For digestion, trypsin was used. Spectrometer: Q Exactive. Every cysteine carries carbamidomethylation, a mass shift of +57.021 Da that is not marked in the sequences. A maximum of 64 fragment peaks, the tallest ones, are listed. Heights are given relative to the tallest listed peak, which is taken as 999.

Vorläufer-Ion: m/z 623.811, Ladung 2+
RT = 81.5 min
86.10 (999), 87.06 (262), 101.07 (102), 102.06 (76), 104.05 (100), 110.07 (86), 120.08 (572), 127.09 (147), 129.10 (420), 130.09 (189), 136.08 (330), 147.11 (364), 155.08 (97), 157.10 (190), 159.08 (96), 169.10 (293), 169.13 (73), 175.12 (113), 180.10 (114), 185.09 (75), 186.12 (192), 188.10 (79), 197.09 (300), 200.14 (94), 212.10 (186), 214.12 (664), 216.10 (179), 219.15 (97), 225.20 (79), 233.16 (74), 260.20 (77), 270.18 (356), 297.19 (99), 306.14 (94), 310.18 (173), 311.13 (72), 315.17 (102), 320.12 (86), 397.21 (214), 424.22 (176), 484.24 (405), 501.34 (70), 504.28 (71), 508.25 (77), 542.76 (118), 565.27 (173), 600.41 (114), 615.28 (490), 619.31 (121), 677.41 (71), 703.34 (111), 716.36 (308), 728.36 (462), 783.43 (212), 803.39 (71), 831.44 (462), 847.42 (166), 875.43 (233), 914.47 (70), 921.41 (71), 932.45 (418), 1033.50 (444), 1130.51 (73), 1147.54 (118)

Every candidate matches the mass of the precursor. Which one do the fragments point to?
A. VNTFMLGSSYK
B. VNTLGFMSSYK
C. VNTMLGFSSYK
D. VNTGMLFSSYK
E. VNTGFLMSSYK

E, namely VNTGFLMSSYK. Ion types: b and y; matched: 9 for A, 10 for B, 9 for C, 10 for D and 12 for E.

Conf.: 0.99
Fragment matches:
86.10	imm. L/I
87.06	imm. N
104.05	imm. M
120.08	imm. F
129.10	y1-H2O
130.09	y1-NH3
136.08	imm. Y
147.11	y1
159.08	int. TG
186.12	a2
188.10	int. NT-CO
197.09	b2-NH3
214.12	b2
216.10	int. NT
306.14	int. TGF
310.18	y2
315.17	b3
397.21	y3
484.24	y4
508.25	y9-H2O++
565.27	y10-H2O++
615.28	y5
728.36	y6
875.43	y7
932.45	y8
1033.50	y9
1130.51	y10-NH3
1147.54	y10